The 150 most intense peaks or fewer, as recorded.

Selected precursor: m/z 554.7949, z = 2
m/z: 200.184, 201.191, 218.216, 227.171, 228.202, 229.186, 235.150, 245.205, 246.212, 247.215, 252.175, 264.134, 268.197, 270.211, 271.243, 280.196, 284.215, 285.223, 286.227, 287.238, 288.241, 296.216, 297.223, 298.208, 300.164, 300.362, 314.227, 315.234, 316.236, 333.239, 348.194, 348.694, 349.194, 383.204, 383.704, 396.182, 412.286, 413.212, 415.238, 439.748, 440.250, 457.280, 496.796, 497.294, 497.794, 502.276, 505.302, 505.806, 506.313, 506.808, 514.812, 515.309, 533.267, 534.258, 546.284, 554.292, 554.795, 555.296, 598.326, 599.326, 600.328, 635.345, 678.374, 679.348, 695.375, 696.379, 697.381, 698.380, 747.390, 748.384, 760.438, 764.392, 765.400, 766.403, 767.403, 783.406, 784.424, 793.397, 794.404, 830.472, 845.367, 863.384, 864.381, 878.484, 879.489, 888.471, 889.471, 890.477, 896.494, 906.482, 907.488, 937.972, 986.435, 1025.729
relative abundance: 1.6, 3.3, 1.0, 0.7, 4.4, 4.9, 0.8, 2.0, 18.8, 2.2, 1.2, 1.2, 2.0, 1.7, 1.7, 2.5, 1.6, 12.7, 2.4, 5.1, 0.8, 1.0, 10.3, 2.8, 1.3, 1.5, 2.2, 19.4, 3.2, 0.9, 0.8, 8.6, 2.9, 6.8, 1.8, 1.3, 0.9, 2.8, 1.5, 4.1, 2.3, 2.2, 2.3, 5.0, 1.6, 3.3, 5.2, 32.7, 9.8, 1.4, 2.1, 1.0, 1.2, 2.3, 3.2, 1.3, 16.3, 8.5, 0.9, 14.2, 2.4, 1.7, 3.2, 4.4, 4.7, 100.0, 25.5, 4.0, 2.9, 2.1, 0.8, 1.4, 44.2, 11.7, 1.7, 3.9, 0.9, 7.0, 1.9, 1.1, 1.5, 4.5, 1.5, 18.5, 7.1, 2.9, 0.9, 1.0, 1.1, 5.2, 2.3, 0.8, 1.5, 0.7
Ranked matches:
1) K[+4.0251]IS[+79.9663]PPSYAR[+6.0201] (confidence 99%)
Precursor error: +2.7 ppm | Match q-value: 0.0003 | Protein match: CLK4-associating serine/arginine rich protein (CLASRP, Q8N2M8) | Measured neutral mass: 1107.575 Da | Order taken from the database: K1-I2, A8-R9
Ions assigned:
696.379: y6
765.400: y7-H3PO4
505.806: precursor-H3PO4²⁺
697.381: y6 13C
315.234: b3-H3PO4
246.212: b2
878.484: y8-H3PO4
554.795: precursor²⁺
599.326: y5
766.403: y7-H3PO4 13C
348.694: y6²⁺
555.296: precursor²⁺ 13C
879.489: y8-H3PO4 13C
383.204: y7-H3PO4²⁺
229.186: b2-NH3
863.384: y7
679.348: y6-NH3
228.202: b2-H2O
439.748: y8-H3PO4²⁺
698.380: y6 13C2
502.276: y4
546.284: precursor-NH3²⁺
678.374: y6-H2O
316.236: b3-H3PO4 13C
349.194: y6²⁺ 13C
413.212: b3
600.328: y5 13C
440.250: y8-H3PO4²⁺ 13C
247.215: b2 13C
383.704: y7-H3PO4²⁺ 13C
767.403: y7-H3PO4 13C2
864.381: y7 13C
845.367: y7-H2O
415.238: y3
396.182: b3-NH3
300.164: y5²⁺
252.175: y2
830.472: b8-H3PO4
218.216: a2
412.286: b4-H3PO4
235.150: y2-NH3

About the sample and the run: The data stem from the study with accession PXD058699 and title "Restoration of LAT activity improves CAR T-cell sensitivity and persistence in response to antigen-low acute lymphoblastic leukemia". Sample species: Homo sapiens. Conditions of this sample: strain: Jurkat (CD22BBz CAR clone) co-incubated with NALM6; material: cells; time: 15 min co-incubation; extract: phosphopeptides (TiO2 and Fe-NTA enrichment); fraction: high pH fraction 6. The proteins had been digested by trypsin. Recorded with HCD fragmentation (instrument: Q Exactive HF-X).